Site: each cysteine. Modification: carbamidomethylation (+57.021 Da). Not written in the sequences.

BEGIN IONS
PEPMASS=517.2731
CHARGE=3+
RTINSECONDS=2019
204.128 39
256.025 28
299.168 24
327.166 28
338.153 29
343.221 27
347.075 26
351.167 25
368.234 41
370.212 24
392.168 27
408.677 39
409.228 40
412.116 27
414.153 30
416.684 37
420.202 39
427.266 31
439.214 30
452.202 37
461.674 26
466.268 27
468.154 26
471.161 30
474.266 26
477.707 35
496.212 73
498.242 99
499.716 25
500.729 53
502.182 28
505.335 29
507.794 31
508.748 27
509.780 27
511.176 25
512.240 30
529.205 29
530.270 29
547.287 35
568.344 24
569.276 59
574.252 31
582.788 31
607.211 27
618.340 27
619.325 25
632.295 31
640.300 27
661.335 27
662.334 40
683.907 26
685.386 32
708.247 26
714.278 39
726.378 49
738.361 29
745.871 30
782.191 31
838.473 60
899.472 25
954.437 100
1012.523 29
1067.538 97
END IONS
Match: ALANLIDNGVAHADR
Reliability: 90%
Close rivals: none close
Calculated monoisotopic mass: 1548.8009 Da; Backbone bonds with an ion: 6 of 14; From protein: histidine kinase (CCNA_03027, A0A0H3CDR0); Protein positions: 345-359; Protein's organism: Caulobacter vibrioides; Order not shown by the fragments: A1-N4, N8-V10, H12-R15
Explained peaks: {"b4": 370.212, "y8++": 420.202, "b5-NH3": 466.268, "y4": 498.242, "y5": 569.276, "y9": 954.437, "y10": 1067.538}

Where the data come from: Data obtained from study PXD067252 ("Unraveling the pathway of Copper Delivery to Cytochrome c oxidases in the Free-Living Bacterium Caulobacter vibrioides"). Sample from Caulobacter vibrioides NA1000. Sample conditions: strain: NA1000; material: whole cells. Digested with trypsin. The experiment used timsTOF Pro as its mass spectrometer.